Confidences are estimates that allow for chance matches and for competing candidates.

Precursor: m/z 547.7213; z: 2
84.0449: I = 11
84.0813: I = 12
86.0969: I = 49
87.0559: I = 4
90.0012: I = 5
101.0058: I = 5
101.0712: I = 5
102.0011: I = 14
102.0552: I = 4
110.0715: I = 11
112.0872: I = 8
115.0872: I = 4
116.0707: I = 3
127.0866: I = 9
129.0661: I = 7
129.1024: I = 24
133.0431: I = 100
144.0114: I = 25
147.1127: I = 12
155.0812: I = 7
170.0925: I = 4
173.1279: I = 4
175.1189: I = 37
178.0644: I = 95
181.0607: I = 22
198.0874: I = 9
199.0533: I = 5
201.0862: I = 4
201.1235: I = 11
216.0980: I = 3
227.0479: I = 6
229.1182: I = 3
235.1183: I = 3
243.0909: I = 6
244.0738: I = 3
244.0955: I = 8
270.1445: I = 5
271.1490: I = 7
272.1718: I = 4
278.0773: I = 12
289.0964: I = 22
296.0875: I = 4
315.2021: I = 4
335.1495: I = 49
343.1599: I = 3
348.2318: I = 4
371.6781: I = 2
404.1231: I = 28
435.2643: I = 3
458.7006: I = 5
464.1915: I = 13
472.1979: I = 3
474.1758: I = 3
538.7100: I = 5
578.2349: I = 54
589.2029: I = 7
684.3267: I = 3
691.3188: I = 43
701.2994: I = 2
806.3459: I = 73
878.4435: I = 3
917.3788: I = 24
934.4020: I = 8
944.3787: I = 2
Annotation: 133.0431 (a1), 806.3459 (y6), 578.2349 (y4), 335.1495 (y2), 86.0969 (imm L/I), 691.3188 (y5), 175.1189 (y1), 404.1231 (b3), 917.3788 (y7-NH3), 289.0964 (b2), 464.1915 (y3), 84.0449 (imm E-H2O), 201.1235 (int DI-CO), 934.4020 (y7), 112.0872 (imm R-NH3), 538.7100 (prec-H2O++), 101.0712 (imm Q), 458.7006 (y7-H2O++), 102.0552 (imm E), 87.0559 (imm N), 343.1599 (int DIN), 229.1182 (int DI)
Interpretation: C[Carbamidomethyl]QDINEC[Carbamidomethyl]R
ID confidence: near certain
Competing matches: n/a
Elemental formula: C40H67N15O17S2
Mass error: -0.0 ppm
Matched intensity: 60%
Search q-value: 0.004
Measured neutral mass: 1093.428 Da
Order not fixed by the main ion series: none

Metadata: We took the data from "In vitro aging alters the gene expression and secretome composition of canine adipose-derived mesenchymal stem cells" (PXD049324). The origin of the sample is Canis lupus familiaris. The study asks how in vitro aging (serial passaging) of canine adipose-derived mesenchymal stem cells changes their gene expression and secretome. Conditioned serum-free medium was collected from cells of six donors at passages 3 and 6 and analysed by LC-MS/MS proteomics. Conditions of this sample: strain: adipose-derived mesenchymal stem cells; material: secretome (conditioned culture medium); health: healthy donor; medium: serum-free DMEM low glucose, 48 h; extract: TCA/deoxycholate protein precipitation, trypsin digest. Digestion enzyme: trypsin. The instrument was Q Exactive Plus.